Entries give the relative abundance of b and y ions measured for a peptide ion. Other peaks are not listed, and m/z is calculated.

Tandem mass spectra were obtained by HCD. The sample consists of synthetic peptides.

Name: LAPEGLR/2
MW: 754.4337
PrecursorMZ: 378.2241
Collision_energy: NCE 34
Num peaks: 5
175.119 100 y1
185.128 12 b2
288.203 10 y2
345.224 6 y3
474.267 5 y4

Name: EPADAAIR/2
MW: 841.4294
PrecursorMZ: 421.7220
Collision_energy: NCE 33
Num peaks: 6
175.119 100 y1
227.103 3 b2
288.203 21 y2
359.240 3 y3
430.277 17 y4
545.304 13 y5

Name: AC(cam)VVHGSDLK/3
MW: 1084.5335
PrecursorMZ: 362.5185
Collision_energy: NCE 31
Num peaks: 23
147.113 58 y1
232.075 29 b2
260.197 100 y2
284.139 2 b5++
312.650 1 b6++
328.672 40 y6++
331.143 4 b3
356.166 1 b7++
375.224 2 y3
378.206 19 y7++
413.679 4 b8++
427.740 20 y8++
430.212 1 b4
462.256 5 y4
507.755 34 y9++
519.277 32 y5
567.271 1 b5
624.292 1 b6
656.336 40 y6
711.324 1 b7
755.405 23 y7
826.351 4 b8
854.473 1 y8

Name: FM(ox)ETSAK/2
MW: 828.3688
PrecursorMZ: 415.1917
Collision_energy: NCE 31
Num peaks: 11
147.113 39 y1
218.150 12 y2
295.111 22 b2
305.182 19 y3
341.657 7 y6++
406.230 24 y4
424.154 5 b3
525.201 3 b4
535.272 100 y5
612.233 1 b5
682.308 71 y6